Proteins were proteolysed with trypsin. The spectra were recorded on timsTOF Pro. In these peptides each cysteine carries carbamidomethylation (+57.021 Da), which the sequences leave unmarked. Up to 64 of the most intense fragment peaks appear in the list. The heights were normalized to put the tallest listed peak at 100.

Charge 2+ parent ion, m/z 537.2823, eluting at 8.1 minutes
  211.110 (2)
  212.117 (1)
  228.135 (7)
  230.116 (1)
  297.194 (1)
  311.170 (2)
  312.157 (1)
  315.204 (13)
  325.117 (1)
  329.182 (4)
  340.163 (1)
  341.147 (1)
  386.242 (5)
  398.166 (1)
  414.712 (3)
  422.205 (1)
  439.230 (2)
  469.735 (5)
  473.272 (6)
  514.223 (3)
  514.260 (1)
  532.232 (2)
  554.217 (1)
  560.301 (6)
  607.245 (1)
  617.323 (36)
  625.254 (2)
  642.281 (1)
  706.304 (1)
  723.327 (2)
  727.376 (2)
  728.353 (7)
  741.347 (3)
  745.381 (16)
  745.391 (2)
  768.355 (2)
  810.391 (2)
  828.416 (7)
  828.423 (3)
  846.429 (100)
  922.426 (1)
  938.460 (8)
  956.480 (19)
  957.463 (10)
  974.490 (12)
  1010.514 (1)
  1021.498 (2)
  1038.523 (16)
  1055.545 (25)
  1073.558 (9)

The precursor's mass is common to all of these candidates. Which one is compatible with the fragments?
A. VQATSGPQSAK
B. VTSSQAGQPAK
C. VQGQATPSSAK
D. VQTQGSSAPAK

VQTQGSSAPAK, option D.

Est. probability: 99%
Fragment matches: 846.429 is y9; 617.323 is y7; 956.480 is y10-H2O; 745.381 is y8; 315.204 is y3; 974.490 is y10; 957.463 is y10-NH3; 1073.558 is prec; 728.353 is y8-NH3; 228.135 is b2; 560.301 is y6; 473.272 is y5; 386.242 is y4; 329.182 is b3; 828.423 is y9-H2O; 414.712 is y9-H2O(2+); 741.347 is b8-H2O; 211.110 is b2-NH3; 311.170 is b3-H2O; 727.376 is y8-H2O; 439.230 is b4-H2O; 297.194 is y3-H2O; 514.260 is b5; 312.157 is b3-NH3